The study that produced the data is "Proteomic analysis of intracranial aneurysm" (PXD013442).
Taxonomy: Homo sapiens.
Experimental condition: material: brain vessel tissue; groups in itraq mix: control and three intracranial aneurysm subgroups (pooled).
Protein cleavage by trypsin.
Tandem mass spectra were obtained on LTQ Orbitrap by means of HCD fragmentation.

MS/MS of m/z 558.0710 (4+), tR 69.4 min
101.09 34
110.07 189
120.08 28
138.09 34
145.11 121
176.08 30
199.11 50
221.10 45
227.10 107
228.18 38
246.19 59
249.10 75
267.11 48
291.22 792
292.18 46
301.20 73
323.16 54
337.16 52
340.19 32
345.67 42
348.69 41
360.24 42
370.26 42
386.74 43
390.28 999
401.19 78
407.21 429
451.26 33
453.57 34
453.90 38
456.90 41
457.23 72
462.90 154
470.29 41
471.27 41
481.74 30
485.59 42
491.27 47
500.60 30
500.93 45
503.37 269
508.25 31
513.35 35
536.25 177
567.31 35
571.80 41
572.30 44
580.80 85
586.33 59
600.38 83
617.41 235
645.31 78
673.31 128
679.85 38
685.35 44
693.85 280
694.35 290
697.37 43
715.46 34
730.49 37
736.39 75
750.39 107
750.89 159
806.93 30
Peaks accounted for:
y(1) 291.22
y(2) 390.28
y(3) 503.37
y(4) 617.41
y(5) 730.49
b(1) 292.18
b(2) 407.21
b(3) 536.25
b(4) 673.31
b(4)^2 337.16
b(5)^2 401.19
b(7)^2 580.80
b(9)^2 693.85
b(9)^3 462.90
b(10)^2 750.39
b(10)^3 500.60
b(11)^2 806.93
y(4)-NH3 600.38
b(7)-H2O^2 571.80
a(3) 508.25
a(4) 645.31
int PE-CO 199.11
int PE 227.10
int EH-H2O 249.10
int EH 267.11
int PEI 340.19
int SK[iTRAQ4plex] 360.24
int K[iTRAQ4plex]P 370.26
int SK[iTRAQ4plex]PE 586.33
H immonium 110.07
F immonium 120.08
intact tag 145.11
b(10)^3 isotope 500.93
b(7)-H2O^2 isotope 572.30
b(9)^2 isotope 694.35
b(10)^2 isotope 750.89
Possible peptides:
  [iTRAQ4plex]-FDEHQSK[iTRAQ4plex]PEILNLVK[iTRAQ4plex] - 99%
Mods: an iTRAQ 4-plex tag on the N-terminus, an iTRAQ 4-plex tag on K7 and an iTRAQ 4-plex tag on K15
Formula: C93[13C]9H165N24[15N]3O28
Theoretical neutral mass: 2228.2530 Da
Mass error: +0.8 ppm
Explained intensity: 82%
Bonds covered: 12 of 14
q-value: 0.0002
Protein match: Collagen alpha-3(VI) chain (COL6A3, P12111)
Protein's organism: Homo sapiens
Precursor neutral mass: 2228.255 Da
Order not fixed by the main ion series: S6-K7, P8-E9